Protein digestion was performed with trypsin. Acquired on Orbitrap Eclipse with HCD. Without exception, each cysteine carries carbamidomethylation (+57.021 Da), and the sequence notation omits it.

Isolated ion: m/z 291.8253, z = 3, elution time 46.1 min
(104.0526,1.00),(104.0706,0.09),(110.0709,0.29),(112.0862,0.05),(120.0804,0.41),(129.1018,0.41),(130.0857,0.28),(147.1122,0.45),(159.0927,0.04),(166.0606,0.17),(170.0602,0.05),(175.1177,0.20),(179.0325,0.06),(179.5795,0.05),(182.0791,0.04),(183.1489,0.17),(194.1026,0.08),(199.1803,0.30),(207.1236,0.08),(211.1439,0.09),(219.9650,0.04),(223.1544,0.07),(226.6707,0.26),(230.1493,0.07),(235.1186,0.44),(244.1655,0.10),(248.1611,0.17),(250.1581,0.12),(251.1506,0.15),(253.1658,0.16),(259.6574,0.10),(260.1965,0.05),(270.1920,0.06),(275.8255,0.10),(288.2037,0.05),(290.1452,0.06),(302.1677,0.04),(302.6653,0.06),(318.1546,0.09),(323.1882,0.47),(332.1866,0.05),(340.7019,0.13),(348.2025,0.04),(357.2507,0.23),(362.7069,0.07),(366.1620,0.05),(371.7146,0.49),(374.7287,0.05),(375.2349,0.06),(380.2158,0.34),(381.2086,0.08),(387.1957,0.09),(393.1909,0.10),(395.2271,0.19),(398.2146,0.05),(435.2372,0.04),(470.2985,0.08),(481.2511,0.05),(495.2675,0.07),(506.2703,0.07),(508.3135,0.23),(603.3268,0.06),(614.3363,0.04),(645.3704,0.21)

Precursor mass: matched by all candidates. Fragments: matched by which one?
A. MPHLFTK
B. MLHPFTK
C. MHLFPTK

A = MPHLFTK.

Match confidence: 99%
Assigned peaks:
ion	m/z
y1	147.1122
y2	248.1611
y3	395.2271
y4	508.3135
y5	645.3704
y5++	323.1882
y6++	371.7146
b3	366.1620
y1-H2O	129.1018
y1-NH3	130.0857
y2-H2O	230.1493
y6-H2O++	362.7069
internal PH-CO	207.1236
internal HL-CO	223.1544
internal PH	235.1186
internal HL	251.1506
internal PHL	348.2025
internal HLF	398.2146
internal PHLF	495.2675
imm(M)	104.0526
imm(H)	110.0709
imm(F)	120.0804